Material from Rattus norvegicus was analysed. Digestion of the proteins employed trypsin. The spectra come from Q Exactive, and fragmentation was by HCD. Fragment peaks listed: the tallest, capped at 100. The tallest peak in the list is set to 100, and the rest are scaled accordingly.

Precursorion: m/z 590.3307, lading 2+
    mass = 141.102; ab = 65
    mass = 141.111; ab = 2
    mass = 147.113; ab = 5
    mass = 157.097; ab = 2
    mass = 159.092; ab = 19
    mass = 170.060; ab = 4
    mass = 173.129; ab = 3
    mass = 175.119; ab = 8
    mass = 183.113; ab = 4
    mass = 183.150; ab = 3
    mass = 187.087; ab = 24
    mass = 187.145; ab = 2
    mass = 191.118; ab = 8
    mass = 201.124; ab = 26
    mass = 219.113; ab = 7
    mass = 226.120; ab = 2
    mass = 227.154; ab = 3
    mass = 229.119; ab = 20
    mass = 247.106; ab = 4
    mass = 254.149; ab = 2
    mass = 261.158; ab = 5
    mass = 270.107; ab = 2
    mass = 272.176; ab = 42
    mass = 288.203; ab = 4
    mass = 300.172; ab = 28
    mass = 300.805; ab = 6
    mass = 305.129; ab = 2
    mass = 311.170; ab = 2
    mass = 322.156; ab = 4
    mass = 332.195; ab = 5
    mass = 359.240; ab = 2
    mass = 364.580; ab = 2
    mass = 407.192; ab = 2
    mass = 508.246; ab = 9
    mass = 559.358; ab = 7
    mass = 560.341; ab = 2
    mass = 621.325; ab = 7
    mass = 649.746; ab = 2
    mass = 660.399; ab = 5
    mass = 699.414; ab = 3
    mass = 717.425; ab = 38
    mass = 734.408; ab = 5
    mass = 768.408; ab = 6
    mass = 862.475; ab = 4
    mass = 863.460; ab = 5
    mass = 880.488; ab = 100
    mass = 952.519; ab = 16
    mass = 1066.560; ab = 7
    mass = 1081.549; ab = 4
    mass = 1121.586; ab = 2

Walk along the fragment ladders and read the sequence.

Neutral mass 1178.647 Da (precursor m/z 590.3307, 2+).

y fragments, read from the C-terminus, starting with one water and one proton (19.018):
y1 175.119: +156.101 = R
y2 288.203: +113.084 = L/I
y3 359.240: +71.037 = A
y5 559.358: +200.118 = a gap that fits L/I + S, or T + V (order open)
y6 660.399: +101.041 = T
y7 717.425: +57.026 = G
y8 880.488: +163.063 = Y
y9 1066.560: +186.072 = W
How far from the last y ion to MH+? 113.09 = L/I

These steps get as far as LWYGT(200.118 Da)ALR, leaving the gaps open. L is written for L/I.

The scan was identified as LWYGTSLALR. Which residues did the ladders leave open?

- SL: calculated 200.116, observed 200.118
The whole peptide comes to 1178.645 Da, against 1178.647 measured.

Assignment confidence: 99%
Assigned peaks: 880.488 is y8, 272.176 is a2, 717.425 is y7, 300.172 is b2, 201.124 is int(SL), 159.092 is immonium W, 175.119 is y1, 1066.560 is y9, 559.358 is y5, 863.460 is y8-NH3, 660.399 is y6, 862.475 is y8-H2O, 288.203 is y2, 183.113 is int(SL-H2O), 699.414 is y7-H2O, 173.129 is int(SL-CO), 359.240 is y3
Probably co-isolated: VEAFLITMEK [z=2] - 147.113 is y1, 229.119 is b2, 508.246 is y4, 621.325 is y5, 734.408 is y6, 952.519 is y8